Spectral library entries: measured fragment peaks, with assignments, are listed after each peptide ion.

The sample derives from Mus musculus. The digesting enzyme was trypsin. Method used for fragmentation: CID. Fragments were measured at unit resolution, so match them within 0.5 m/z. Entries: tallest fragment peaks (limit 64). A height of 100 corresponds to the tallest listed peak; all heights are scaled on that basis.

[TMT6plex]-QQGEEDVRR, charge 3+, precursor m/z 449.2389
142.12 2
157.18 1
158.09 2
166.18 1
175.17 16 y1
186.90 2
198.30 2
207.13 3
215.82 100 y3++
229.98 3
239.21 7
243.49 2
256.25 4
264.71 2
271.33 1
272.23 4
273.28 14 y4++
274.16 5
298.18 1
314.29 5
328.87 6
331.22 2
336.58 2
337.82 38 y5++
358.22 7 b1
367.15 2
375.33 4
413.16 5 y3-NH3
414.07 98
415.01 2
418.45 2
420.18 2
424.53 29
425.39 3
430.74 9 y7++
432.01 1
433.14 4
435.16 3
437.49 3
440.70 4
442.82 2
443.43 25 precursor-H2O+++
486.13 10 b2
494.94 2 y8++
526.19 2
528.24 5 y4-NH3
543.20 6 b3
545.28 3 y4
558.65 1
572.22 2
586.31 35 b8++
587.60 2
594.91 33
595.99 16
644.24 2
657.19 5
658.19 1
664.65 2
672.28 24 b4
673.31 3 b4 13C
674.23 2
801.24 5 b5
916.31 43 b6
917.44 9 b6 13C
Assignment confidence: almost certain, 99%

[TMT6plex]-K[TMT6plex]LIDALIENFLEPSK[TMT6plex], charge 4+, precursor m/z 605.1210
209.16 1
232.09 2 y2++
243.12 3
280.75 49 y3++
327.21 1
336.06 2
336.75 2
345.06 7 y4++
345.72 2
376.21 8 y1
377.21 2 y1 13C
390.10 1
401.63 3 y5++
452.22 1
463.24 13 y2
464.32 2 y2 13C
490.38 6
504.07 1
524.09 1
530.14 7
533.32 1
539.36 52
540.53 1
542.19 2
556.81 2
559.12 2
560.21 82 y3
561.30 19 y3 13C
562.24 4
571.00 3
571.92 1
577.15 100
587.18 3 b1
588.24 4
590.98 2
596.26 2
613.45 8 b7++
614.40 8
620.20 76
652.17 1
671.11 1
672.33 1
677.66 2
678.42 1
681.47 3
689.20 12 y4
690.21 2 y4 13C
735.02 20 b9++
799.84 1
802.24 1
808.61 67 b10++
865.21 37 b11++
929.42 69 b12++
930.34 35
Assignment confidence: almost certain, 99%

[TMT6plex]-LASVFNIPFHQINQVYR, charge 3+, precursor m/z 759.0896
262.08 7
338.36 9
374.38 7
376.21 7
487.79 8 b7++
510.19 7 y12+++
529.52 64 y8++
536.50 7 b8++
565.22 6 y4
600.26 39 b4
601.22 12 b4 13C
607.82 12
642.68 17
651.24 94 y10++
651.99 100
664.93 12
678.22 21 b10++
679.06 40 y5
680.28 16
687.07 13
699.08 8
702.62 10
707.66 14 y11++
708.50 9
712.06 6
724.39 14
733.04 14
738.05 43
742.58 64 b11++
744.38 14
745.86 9
747.39 36 b5
748.36 16 b5 13C
750.28 13
753.48 69
754.45 7
792.25 37 y6
793.23 17 y6 13C
799.16 25 b12++
804.79 9
856.33 15 b13++
861.37 90 b6
862.39 26 b6 13C
863.27 9
903.49 8
920.35 63 y7
921.41 19 y7 13C
922.50 8
931.80 6 y15++
946.36 6
951.61 6
967.25 15 y16++
969.81 25 b15++
974.44 84 b7
975.52 45 b7 13C
1051.34 34 b16++
1057.45 18 y8
1058.53 11 y8 13C
1060.39 15
1204.40 7 y9
1218.49 11 b9
1219.54 10 b9 13C
1301.51 48 y10
1302.73 74
Assignment confidence: almost certain, 99%

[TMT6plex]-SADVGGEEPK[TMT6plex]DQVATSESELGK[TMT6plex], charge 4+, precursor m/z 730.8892
376.31 10 y1
377.37 1 y1 13C
415.18 1
432.53 4
433.31 44 y2
434.24 10 y2 13C
546.26 16 y3
547.23 4 y3 13C
591.51 1
603.17 1
639.95 1
648.52 5
649.59 1
665.84 2
671.48 4
675.34 1
684.30 2
687.51 1
690.48 6
692.33 1
692.96 1
696.24 14
701.00 2
701.92 5
704.82 5
706.29 1
710.95 3
714.34 9
715.50 32
718.26 2
719.14 2
720.47 5
721.82 8
722.58 3
743.59 3
749.34 3
756.44 2
757.90 3
762.21 2
779.32 1
780.48 2
786.55 40
792.71 20
818.27 1
820.55 2
823.38 1
824.28 9
829.18 1
830.33 100
836.51 3 b12++
844.97 1
849.32 26
886.16 15 b13++
921.65 7 b14++
943.80 1
971.91 5
972.73 3
974.19 3 y14++
975.40 2
1015.51 3 b16++
1080.45 2
1081.16 2
1188.26 6 b19++
1189.04 2
Assignment confidence: almost certain, 99%

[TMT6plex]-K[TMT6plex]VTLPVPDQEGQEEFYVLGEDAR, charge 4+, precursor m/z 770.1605
341.14 3
376.14 4
490.15 11 y4
547.10 48 y5
548.03 19 y5 13C
548.93 29 b6++
556.55 3
627.60 13
655.40 4
660.12 9 y6
662.15 8
662.86 6
666.83 5
670.29 11
684.54 8
707.23 6
709.51 4
713.50 9
717.77 5
719.46 24
738.11 11
739.14 10
740.24 4
741.14 4
743.71 4
745.80 9
752.54 8
755.24 43
756.84 5 y13++
757.95 3
759.20 6 y7
760.46 5
761.49 26
773.82 14
783.93 4
785.21 3
797.34 4
801.03 10
802.12 4
806.86 100
844.57 94
863.67 16
876.13 7
884.37 4
897.15 5
902.50 4
906.40 6
922.15 6
923.19 4
930.18 5
939.16 4
940.20 4
945.10 4
968.63 4
1005.19 13 b14++
1078.96 17 b15++
1111.12 4
1112.17 11
1112.88 5
1160.21 6 b16++
1160.91 4
1199.20 6
1209.89 5
1314.28 5
Assignment confidence: almost certain, 99%